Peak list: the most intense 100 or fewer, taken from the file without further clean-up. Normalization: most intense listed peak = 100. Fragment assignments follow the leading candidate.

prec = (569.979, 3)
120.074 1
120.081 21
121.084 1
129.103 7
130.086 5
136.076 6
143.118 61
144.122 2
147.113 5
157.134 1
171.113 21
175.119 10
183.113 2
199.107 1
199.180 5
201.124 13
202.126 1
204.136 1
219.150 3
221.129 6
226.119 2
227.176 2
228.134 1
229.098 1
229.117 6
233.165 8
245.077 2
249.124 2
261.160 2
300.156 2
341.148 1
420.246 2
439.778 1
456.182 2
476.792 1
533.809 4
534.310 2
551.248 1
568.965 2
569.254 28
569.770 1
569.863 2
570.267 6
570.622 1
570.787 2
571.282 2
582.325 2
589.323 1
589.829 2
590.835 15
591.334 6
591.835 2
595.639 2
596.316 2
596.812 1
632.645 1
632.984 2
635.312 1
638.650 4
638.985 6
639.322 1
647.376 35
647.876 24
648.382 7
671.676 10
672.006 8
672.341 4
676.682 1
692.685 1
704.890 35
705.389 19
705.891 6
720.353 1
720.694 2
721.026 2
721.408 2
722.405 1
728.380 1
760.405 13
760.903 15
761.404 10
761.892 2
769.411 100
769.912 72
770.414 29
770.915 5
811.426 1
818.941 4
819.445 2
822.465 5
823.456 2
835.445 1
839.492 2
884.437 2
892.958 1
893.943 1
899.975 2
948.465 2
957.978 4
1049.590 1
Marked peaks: [(120.081, "imm. F"), (121.084, "imm. F M+1"), (143.118, "a2"), (144.122, "a2 M+1"), (171.113, "b2"), (175.119, "y1"), (201.124, "internal VE-CO"), (202.126, "internal VE-CO M+1"), (221.129, "internal TF-CO"), (228.134, "internal LN"), (229.117, "internal VE"), (245.077, "internal ED"), (249.124, "internal TF"), (300.156, "b3"), (420.246, "y6^2+"), (476.792, "y7^2+"), (533.809, "y8^2+"), (534.310, "y8^2+ M+1"), (582.325, "y9-NH3^2+"), (590.835, "y9^2+"), (591.334, "y9^2+ M+1"), (591.835, "y9^2+ M+2"), (647.376, "y10^2+"), (647.876, "y10^2+ M+1"), (648.382, "y10^2+ M+2"), (704.890, "y11^2+"), (705.389, "y11^2+ M+1"), (705.891, "y11^2+ M+2"), (760.405, "y12-H2O^2+"), (760.903, "y12-NH3^2+"), (761.404, "y12-NH3^2+ M+1"), (769.411, "y12^2+"), (769.912, "y12^2+ M+1"), (770.414, "y12^2+ M+2"), (770.915, "y12^2+ M+3"), (818.941, "y13^2+"), (819.445, "y13^2+ M+1"), (822.465, "y6-NH3"), (839.492, "y6"), (1049.590, "y8-NH3")]
Possible identities:
1. AVEDLNNLTFFRLR 99%
Modified residues: none
Explained intensity: 76%
Bond coverage: 9 of 13
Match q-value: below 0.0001
Taxon: Mus musculus
Observed mass: 1706.915 Da
Order taken from the database: T9-L13

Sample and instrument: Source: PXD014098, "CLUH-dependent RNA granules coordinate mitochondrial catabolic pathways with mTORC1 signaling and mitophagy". The analysed material came from Mus musculus. The peptides result from digestion with trypsin. Instrument used: Q Exactive. Fragmentation used: HCD.